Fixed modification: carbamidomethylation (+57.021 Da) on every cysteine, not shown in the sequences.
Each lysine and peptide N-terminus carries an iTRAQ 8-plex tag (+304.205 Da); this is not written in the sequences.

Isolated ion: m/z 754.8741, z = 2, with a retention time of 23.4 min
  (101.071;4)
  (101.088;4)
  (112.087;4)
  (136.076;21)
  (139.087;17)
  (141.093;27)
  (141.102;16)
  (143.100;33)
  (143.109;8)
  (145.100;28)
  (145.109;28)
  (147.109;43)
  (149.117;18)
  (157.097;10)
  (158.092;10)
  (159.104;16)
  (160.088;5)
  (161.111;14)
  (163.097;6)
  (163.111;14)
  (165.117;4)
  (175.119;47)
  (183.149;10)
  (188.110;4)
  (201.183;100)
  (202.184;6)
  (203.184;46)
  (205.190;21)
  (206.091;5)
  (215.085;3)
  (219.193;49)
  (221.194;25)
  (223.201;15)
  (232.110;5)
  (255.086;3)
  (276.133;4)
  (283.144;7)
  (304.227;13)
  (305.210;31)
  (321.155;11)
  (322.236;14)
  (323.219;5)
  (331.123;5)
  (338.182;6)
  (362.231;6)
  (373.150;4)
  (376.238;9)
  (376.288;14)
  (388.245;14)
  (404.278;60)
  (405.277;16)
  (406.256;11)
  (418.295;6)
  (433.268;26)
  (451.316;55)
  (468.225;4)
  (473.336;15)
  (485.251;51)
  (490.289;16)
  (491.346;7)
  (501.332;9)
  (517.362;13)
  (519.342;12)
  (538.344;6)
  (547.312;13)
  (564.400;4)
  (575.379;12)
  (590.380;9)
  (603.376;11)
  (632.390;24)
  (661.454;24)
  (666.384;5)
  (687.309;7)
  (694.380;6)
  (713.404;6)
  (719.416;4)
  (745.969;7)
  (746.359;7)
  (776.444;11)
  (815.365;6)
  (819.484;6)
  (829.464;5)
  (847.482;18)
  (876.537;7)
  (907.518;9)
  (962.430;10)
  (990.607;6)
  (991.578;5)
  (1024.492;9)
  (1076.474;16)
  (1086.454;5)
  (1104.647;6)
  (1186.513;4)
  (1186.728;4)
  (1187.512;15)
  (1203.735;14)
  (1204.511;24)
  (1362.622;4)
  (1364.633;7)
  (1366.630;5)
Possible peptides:
* QNFQSDFYR [0.99]
Modified residues: only the fixed ones | Monoisotopic mass: 1507.7362 Da | Share of listed intensity explained: 21% | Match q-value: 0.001 | From protein: FAD-dependent oxidoreductase (MAE_38540, B0JPV2) | Residues: 487-495 | Residues whose order the peaks leave open: S5-D6
Matched peaks: imm. Q at 101.07, imm. R-NH3 at 112.09, imm. Y at 136.08, y1-NH3 at 158.09, y1 at 175.12, intact tag at 305.21, y2-NH3 at 321.16, y2 at 338.18, a1 at 405.28, b1 at 433.27, y3-NH3 at 468.23, y3 at 485.25, b2 at 547.31, a3 at 666.38, y5 at 687.31, b3 at 694.38, prec-NH3++ at 746.36, y6 at 815.37, y7 at 962.43, b6 at 1024.49, y8 at 1076.47

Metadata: The sample originates from Microcystis aeruginosa. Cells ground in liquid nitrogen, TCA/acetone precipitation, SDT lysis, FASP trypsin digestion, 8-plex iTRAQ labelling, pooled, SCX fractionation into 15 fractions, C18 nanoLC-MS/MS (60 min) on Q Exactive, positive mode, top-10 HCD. Sample conditions: strain: FACHB-905; material: cells; medium: BG-11 with varied phosphorus; time: 7 days; mixed conditions: phosphorus 5.4 mg/L (2 replicates), 0.054 mg/L (3 replicates), 0 mg/L (3 replicates); fraction: SCX fraction 6. Cleaved with trypsin. The spectra come from Q Exactive HF, and fragmentation was by HCD.